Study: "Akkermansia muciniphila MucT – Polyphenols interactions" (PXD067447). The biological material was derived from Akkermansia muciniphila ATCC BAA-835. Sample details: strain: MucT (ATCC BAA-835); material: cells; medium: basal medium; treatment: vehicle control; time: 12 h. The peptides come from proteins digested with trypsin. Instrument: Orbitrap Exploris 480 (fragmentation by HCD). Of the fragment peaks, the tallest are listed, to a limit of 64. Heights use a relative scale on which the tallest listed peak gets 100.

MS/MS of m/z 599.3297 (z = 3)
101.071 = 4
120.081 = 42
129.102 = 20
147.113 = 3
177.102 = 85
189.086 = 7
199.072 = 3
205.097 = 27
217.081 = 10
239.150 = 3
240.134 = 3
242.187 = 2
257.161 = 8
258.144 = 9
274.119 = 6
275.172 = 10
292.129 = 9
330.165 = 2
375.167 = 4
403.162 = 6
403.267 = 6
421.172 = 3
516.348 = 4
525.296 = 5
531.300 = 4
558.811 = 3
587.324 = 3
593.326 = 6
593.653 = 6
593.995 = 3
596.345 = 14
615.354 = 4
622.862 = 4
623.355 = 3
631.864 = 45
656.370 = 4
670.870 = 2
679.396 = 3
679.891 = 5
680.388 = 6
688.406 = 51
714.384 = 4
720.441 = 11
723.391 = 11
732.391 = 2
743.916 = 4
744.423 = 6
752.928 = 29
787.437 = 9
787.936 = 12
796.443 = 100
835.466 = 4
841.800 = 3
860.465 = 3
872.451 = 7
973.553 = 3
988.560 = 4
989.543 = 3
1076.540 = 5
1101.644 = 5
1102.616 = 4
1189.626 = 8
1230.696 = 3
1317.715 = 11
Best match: GFSELASRLDGFLKQK (99%)
Calculated mass: 1794.9628 Da; Precursor mass error: +2.5 ppm; Matched intensity: 85%; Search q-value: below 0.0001; Organism: Akkermansia muciniphila; Order not shown by the fragments: G1-F2, S7-L9, G11-F12
Fragment ions: {"Q immonium": 101.071, "F immonium": 120.081, "y1-H2O": 129.102, "y1": 147.113, "a2": 177.102, "internal SE-CO": 189.086, "internal SE-H2O": 199.072, "b2": 205.097, "internal SE": 217.081, "internal LK": 242.187, "y2-H2O": 257.161, "y2-NH3": 258.144, "b3-H2O": 274.119, "y2": 275.172, "b3": 292.129, "internal SEL": 330.165, "b4-H2O": 403.162, "y3": 403.267, "b4": 421.172, "y4": 516.348, "y14(3+)": 531.300, "parent-H2O(3+)": 593.326, "parent-NH3(3+)": 593.653, "y10(2+)": 596.345, "y11-H2O(2+)": 622.862, "y11-NH3(2+)": 623.355, "y11(2+)": 631.864, "y12-H2O(2+)": 679.396, "y12-NH3(2+)": 679.891, "y12-NH3(2+)+i": 680.388, "y12(2+)": 688.406, "y6": 720.441, "y13-H2O(2+)": 743.916, "y13-H2O(2+)+i": 744.423, "y13(2+)": 752.928, "y14-H2O(2+)": 787.437, "y14-NH3(2+)": 787.936, "y14(2+)": 796.443, "y7": 835.466, "b10": 1076.540}